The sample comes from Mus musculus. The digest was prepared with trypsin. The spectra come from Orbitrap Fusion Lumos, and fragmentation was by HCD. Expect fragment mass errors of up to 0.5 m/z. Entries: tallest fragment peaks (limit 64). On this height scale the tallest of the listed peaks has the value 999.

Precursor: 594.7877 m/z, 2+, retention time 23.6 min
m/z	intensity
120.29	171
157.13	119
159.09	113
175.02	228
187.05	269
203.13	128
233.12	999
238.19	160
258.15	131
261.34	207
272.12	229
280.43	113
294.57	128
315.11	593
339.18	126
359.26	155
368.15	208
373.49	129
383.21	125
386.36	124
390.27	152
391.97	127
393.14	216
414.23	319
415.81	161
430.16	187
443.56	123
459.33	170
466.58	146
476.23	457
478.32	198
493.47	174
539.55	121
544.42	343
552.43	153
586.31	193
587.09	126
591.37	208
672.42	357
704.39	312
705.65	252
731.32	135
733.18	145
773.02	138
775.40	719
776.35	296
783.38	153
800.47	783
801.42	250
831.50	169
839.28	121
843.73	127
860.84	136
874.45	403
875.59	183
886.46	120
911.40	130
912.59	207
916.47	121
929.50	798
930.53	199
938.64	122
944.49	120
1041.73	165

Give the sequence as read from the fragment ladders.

Given a precursor m/z of 594.7877 and a charge of 2+, the neutral mass equals 1187.561 Da.

y series, reading in from the C-terminus, initial value water plus a proton (19.018):
y1 175.02: +156.00 = R
y2 272.12: +97.10 = P
y4 476.23: +204.11 = perhaps C + T, or F + G, or G + M(+15.99) (order unknown)
y5 591.37: +115.14 = D
y6 704.39: +113.02 = L/I
y7 775.40: +71.01 = A
y8 874.45: +99.05 = V
MH+ - last y ion: 314.12 = perhaps K/Q + W (order unknown)

b series read N-terminus first; origin at a proton (1.007):
b(n) 187.05: +186.04 = perhaps W, or A + D, or E + G, or S + V (order unknown)
b(n) 315.11: +128.06 = K/Q
b(n) 414.23: +99.12 = V

These singly charged ions give only part of the sequence: <186.04>(K/Q)VALD<204.11>PR. L stands for leucine or isoleucine, which have the same mass.

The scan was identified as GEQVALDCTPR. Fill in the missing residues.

The gap of 186.04 is GE, calculated 186.064.
The gap of 204.11 is CT, calculated 204.057.
The whole peptide comes to 1187.560 Da, against 1187.561 measured.

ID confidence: high
Ions assigned: 157.13: y1-H2O | 159.09: a2 | 175.02: y1 | 187.05: b2 | 272.12: y2 | 315.11: b3 | 414.23: b4 | 476.23: y4 | 591.37: y5 | 704.39: y6 | 775.40: y7 | 776.35: y7 iso1 | 874.45: y8 | 875.59: y8 iso1